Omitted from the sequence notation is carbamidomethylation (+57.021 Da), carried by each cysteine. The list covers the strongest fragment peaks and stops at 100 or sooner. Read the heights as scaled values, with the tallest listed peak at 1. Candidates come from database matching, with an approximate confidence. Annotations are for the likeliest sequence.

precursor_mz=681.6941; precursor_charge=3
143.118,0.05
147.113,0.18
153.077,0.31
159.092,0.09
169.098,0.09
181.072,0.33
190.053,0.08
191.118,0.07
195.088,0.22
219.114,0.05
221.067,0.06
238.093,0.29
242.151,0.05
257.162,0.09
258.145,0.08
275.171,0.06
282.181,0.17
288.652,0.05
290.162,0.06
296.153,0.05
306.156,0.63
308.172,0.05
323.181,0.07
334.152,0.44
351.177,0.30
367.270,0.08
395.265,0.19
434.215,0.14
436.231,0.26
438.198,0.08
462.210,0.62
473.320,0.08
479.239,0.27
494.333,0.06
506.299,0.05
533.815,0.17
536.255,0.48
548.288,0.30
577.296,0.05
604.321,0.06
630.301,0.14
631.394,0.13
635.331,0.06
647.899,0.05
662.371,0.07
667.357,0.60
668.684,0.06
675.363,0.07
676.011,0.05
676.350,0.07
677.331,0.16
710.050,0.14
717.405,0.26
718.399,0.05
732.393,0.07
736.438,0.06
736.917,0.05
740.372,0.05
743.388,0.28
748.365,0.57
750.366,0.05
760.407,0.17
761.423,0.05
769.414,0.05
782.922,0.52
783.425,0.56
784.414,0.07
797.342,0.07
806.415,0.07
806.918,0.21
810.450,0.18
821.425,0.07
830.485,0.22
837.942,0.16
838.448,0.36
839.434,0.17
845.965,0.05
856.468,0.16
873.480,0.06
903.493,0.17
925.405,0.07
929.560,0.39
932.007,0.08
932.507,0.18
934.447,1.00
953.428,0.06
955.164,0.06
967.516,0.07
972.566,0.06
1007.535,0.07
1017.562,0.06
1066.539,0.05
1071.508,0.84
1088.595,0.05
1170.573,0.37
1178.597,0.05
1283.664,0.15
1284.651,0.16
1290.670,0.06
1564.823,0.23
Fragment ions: y1+ +K 147.11, y2+ +Q 275.17, y4+ +CL 548.29, y5+ +E 677.33, y6+ +A 748.37, y7+ +W 934.45, y8+ +H 1071.51, y8++ 536.26, y9+ +V 1170.57, y10+ +L 1283.66, y13+ +PAL 1564.82, y13++ 782.92, y15++ +LQ 903.49, y16++ +G 932.01, b1+ +(carb)-H 181.07, b2+ +G 238.09, b3+ +L 351.18, b4+ +Q 479.24, b5++ +P 288.65, b7+ +AL 760.41, b9+ +LV 972.57, y2-H2O+ 257.16, y2-NH3+ 258.15, y14-H2O++ 837.94, y14-NH3++ 838.45, b4-NH3+ 462.21, b6-NH3+ 630.30, b7-NH3+ 743.39, b8-NH3+ 856.47, b12-NH3++ 675.36, a1+ 153.08, a3+ 323.18, p-NH3+++ 676.01, internal PA 169.10, internal LQ 242.15, internal PAL 282.18, internal PALL 395.27, internal PALLV 494.33, internal PALLVH 631.39, imm(W) 159.09, p-NH3+++ M+1 676.35, y13++ M+1 783.43
Candidate peptides: {"(carb)-HGLQPALLVHWAECLQK": 0.99}
Modified residues: carbamylation on the N-terminus | Chemical formula: C92H143N27O24S | Intensity explained: 60% | Protein match: E3 SUMO-protein ligase RanBP2 (RANBP2, P49792) | Protein positions: 568-584 | Precursor neutral mass: 2042.060 Da | Order taken from the database: A6-L7, C14-L15

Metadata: Sample species: Homo sapiens. Experimental condition: strain: U2OS; treatment: untreated; time: 0 h; extract: His10-SUMO-2 conjugate purification (denaturing). Proteolysis: trypsin. Method used for fragmentation: HCD.